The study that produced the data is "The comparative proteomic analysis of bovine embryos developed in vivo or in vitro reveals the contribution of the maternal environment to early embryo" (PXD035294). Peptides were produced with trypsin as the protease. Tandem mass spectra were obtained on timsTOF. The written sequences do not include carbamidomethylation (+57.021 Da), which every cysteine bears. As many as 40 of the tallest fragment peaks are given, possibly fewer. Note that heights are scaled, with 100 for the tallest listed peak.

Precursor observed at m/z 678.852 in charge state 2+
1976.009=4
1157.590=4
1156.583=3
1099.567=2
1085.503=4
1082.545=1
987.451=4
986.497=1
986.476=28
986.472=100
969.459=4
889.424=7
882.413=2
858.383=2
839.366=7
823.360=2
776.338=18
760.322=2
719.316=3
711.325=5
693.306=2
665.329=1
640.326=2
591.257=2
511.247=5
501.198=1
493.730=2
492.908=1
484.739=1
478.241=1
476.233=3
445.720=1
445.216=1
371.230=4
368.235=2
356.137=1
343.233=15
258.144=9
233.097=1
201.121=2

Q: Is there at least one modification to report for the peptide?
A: No, there is none to report.

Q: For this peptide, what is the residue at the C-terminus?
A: That is lysine (K).

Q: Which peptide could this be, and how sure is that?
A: SLGIPLGQDAEEK, probability 0.99

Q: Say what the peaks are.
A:
mz,ion
201.12,b2
258.14,b3
343.23,a4
371.23,b4
445.22,y8^2
445.72,y8^2 isotope
476.23,y4
484.74,y9-H2O^2
511.25,internal-PLGQD
591.26,y5
719.32,y6
776.34,y7
889.42,y8
969.46,y9-NH3
986.48,y9
1082.55,y10-NH3
1099.57,y10
1156.58,y11

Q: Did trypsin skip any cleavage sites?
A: None present.